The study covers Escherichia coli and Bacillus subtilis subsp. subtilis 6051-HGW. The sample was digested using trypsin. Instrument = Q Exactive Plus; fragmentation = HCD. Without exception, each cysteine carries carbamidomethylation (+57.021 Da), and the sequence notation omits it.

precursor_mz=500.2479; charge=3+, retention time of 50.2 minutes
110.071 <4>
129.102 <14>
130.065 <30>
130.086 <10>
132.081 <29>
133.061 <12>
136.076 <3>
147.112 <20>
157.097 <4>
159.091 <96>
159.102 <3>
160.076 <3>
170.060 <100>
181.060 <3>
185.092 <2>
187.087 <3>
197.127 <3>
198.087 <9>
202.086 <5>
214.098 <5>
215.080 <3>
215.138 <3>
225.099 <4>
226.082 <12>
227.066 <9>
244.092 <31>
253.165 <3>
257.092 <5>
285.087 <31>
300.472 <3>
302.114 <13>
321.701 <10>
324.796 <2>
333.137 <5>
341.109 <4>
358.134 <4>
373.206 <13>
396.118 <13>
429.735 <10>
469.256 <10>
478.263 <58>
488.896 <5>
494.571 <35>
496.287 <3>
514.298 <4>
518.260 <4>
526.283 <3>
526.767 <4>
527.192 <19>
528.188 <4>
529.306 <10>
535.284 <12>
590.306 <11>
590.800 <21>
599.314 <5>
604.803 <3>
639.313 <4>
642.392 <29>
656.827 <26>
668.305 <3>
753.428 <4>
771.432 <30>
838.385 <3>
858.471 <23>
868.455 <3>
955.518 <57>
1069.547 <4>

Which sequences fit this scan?
WDQNPSELRPEK - firm

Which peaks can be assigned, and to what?
129.102 y_1-H2O, 130.086 y_1-NH3, 147.112 y_1, 157.097 internal-PS-CO, 159.091 Imm-W, 185.092 internal-PS, 244.092 internal-DQ, 302.114 b_2, 321.701 y_5++, 358.134 internal-DQN, 373.206 y_3, 429.735 y_7++, 469.256 y_8-H2O++, 478.263 y_8++, 494.571 precursor-NH3+++, 496.287 internal-ELRP, 526.283 y_9-H2O++, 526.767 y_9-NH3++, 527.192 b_4-NH3, 529.306 y_4, 535.284 y_9++, 590.306 y_10-H2O++, 590.800 y_10-NH3++, 599.314 y_10++, 642.392 y_5, 656.827 y_11++, 668.305 b_11-NH3++, 753.428 y_6-H2O, 771.432 y_6, 858.471 y_7, 955.518 y_8, 1069.547 y_9